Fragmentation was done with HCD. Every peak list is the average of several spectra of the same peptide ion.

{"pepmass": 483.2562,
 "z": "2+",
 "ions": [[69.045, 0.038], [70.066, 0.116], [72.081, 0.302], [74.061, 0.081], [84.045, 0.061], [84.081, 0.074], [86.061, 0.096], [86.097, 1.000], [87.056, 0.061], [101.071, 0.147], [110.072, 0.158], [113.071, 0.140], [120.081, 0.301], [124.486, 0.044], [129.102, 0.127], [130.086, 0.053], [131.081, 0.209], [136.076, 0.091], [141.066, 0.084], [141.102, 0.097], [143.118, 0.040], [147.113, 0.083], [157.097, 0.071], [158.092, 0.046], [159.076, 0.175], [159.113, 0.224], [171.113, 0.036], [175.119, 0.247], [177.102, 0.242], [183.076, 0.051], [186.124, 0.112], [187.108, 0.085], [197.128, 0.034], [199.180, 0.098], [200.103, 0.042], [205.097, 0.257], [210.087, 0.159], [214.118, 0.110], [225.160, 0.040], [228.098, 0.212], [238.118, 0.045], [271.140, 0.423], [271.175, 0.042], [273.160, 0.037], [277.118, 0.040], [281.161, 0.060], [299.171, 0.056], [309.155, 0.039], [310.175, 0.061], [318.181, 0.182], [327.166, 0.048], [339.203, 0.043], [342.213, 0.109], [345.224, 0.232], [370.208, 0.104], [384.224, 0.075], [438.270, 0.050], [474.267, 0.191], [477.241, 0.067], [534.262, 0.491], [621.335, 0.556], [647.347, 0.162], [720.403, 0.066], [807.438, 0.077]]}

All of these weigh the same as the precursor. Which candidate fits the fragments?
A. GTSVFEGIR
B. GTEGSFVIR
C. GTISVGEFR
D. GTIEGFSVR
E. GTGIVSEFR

A, sequence GTSVFEGIR. Tally of matched b and y ions: 7 for A, 3 for B, 3 for C, 3 for D and 3 for E.

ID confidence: confident, 99%
Fragment ions:
immonium V	72.081
immonium T	74.061
immonium E-H2O	84.045
immonium L/I	86.097
immonium F	120.081
a2	131.081
b2-H2O	141.066
int. GI-CO	143.118
y1-NH3	158.092
b2	159.076
int. SV-CO	159.113
int. GI	171.113
y1	175.119
int. SV	187.108
b3-H2O	228.098
y2-NH3	271.175
int. FE	277.118
b4-H2O	327.166
y3	345.224
y4	474.267
y5	621.335
y6	720.403
y7	807.438